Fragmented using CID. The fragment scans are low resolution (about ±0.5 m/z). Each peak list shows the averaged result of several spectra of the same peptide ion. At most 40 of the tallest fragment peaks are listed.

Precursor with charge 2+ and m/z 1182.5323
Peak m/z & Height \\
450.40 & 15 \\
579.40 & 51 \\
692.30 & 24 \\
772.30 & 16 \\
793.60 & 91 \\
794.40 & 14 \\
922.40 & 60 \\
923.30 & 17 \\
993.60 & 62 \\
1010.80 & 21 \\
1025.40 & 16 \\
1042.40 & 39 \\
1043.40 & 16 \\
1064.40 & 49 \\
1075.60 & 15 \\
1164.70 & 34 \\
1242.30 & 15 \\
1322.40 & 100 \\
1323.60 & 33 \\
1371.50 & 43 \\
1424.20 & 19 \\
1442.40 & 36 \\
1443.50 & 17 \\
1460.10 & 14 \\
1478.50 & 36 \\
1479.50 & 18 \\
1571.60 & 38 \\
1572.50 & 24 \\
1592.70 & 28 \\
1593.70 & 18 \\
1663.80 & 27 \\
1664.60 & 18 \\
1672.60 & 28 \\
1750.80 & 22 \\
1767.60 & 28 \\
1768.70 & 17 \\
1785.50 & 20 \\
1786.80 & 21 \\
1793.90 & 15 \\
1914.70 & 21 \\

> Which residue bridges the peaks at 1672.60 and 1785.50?
Taking the difference yields 112.90, in agreement with leucine or isoleucine (L/I), residue mass 113.08.

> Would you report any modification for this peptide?
No, none.

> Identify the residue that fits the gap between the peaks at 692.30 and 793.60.
Observed difference: 101.30. Matching residue: threonine (T). Residue mass: 101.05.

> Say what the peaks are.
450.40: y(4); 579.40: y(5); 692.30: y(6); 793.60: y(7); 922.40: y(8); 993.60: y(9); 1064.40: y(10); 1322.40: y(12); 1478.50: y(14); 1592.70: y(15); 1663.80: y(16); 1010.80: y(19) 2+; 1075.60: y(20) 2+; 772.30: b(7); 1042.40: b(10); 1371.50: b(13); 1442.40: b(14); 1571.60: b(15); 1672.60: b(16); 1785.50: b(17); 1914.70: b(18); 1025.40: b(10)-NH3; 1767.60: b(17)-H2O; 794.40: y(7) M+1; 923.30: y(8) M+1; 1043.40: b(10) M+1; 1323.60: y(12) M+1; 1443.50: b(14) M+1; 1479.50: y(14) M+1; 1572.50: b(15) M+1; 1593.70: y(15) M+1

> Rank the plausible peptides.
DVEVEEANGVEEAAETIESDTK
Confidence in the match: secure
Runners-up: none in contention

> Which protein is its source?
Nucleolar protein 12 (nop12, O13741), residues 54 to 75.

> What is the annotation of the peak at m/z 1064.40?
At m/z 1064.40: y(10), corresponding to the last 10 residues (AAETIESDTK), charge 1+.

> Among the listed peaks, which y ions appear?
y4, y5, y6, y7, y8, y9, y10, y12, y14, y15, y16, y19 and y20.

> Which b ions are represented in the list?
b7, b10, b13, b14, b15, b16, b17 and b18.